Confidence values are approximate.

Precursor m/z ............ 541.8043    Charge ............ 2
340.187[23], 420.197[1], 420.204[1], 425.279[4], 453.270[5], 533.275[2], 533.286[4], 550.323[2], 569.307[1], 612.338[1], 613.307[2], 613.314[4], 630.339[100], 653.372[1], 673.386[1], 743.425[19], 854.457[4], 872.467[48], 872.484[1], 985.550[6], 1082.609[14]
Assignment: PIEIPIGMGR
Conf.: 0.99
Elemental formula: C48H83N13O13S
Calculated mass: 1081.5954 Da
Precursor neutral mass: 1081.594 Da
Stretches of unproven order: G7-R10
Assignments: b(3) 340.19 | y(4) 420.20 | a(4) 425.28 | b(4) 453.27 | y(5) 533.29 | b(5) 550.32 | y(6)-NH3 613.31 | y(6) 630.34 | y(7) 743.43 | y(8)-H2O 854.46 | y(8) 872.47 | y(9) 985.55 | parent 1082.61

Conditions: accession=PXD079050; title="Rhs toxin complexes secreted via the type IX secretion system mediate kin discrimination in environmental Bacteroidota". Sample species: Chryseobacterium nematophagum. Sample conditions: material: culture supernatant (secreted proteins); genotype: wild type; time: overnight culture; extract: TCA precipitation. The protease here was trypsin. Acquisition was done on timsTOF HT.